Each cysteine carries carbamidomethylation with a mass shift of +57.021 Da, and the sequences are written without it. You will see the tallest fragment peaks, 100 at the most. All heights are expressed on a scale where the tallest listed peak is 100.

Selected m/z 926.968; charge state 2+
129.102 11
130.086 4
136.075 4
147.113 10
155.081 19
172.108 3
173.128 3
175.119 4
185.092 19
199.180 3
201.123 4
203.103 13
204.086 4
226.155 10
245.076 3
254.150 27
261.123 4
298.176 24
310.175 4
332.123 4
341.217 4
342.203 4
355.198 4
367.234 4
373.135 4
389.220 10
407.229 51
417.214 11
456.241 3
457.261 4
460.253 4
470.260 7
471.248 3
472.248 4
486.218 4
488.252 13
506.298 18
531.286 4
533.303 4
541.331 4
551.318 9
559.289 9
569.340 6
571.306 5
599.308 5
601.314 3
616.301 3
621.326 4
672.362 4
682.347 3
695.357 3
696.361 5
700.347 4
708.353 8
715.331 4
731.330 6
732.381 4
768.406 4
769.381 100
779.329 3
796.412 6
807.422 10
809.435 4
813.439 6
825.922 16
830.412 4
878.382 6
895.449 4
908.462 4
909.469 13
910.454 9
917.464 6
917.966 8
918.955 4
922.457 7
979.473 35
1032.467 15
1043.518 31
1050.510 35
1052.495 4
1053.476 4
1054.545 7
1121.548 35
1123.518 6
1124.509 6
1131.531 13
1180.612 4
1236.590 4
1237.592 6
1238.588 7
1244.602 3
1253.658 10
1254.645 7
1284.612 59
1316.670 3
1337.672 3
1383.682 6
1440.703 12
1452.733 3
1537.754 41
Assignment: TTLPGVYAAGDVSDVPYK 99%
Modifications: none | Chemical formula: C84H129N19O28 | Calculated mass: 1851.9254 Da | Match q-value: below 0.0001 | Protein: Alkyl hydroperoxide reductase subunit F (ahpF, A0A6N2WYB3) | Species: Bacteroides intestinalis | Residues whose order the peaks leave open: none
Explained peaks: y(1)-H2O = 129.102, y(1)-NH3 = 130.086, immonium Y = 136.075, y(1) = 147.113, internal PG = 155.081, b(2)-H2O = 185.092, b(2) = 203.103, internal PGV = 254.150, internal PY = 261.123, b(3)-H2O = 298.176, y(2) = 310.175, internal LPGV = 367.234, y(3)-H2O = 389.220, y(3) = 407.229, internal PGVY = 417.214, b(5) = 470.260, internal PGVYA = 488.252, y(4) = 506.298, b(6)-H2O = 551.318, internal PGVYAA = 559.289, y(5) = 621.326, y(6) = 708.353, y(15)++ = 769.381, y(7) = 807.422, y(16)++ = 825.922, precursor-H2O++ = 917.966, y(8) = 922.457, y(9) = 979.473, y(10) = 1050.510, y(11) = 1121.548, y(12) = 1284.612, y(13) = 1383.682, y(14) = 1440.703, y(15) = 1537.754

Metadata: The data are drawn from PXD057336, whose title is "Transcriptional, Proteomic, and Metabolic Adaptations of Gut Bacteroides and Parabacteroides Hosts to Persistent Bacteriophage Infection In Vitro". The study asks how gut Bacteroides and Parabacteroides hosts adapt to persistent phage infection (crAss-like and other phages), allowing phage and host to coexist. Four phage-host pairs were serially co-cultured with phage, or without phage as controls, for 5 days in FAB medium, with 4 biological replicates each. Cell pellets and culture supernatants were collected at mid-log phase on day 5 for proteomics. Protease: trypsin. Instrument: Orbitrap Exploris 480; fragmentation: HCD.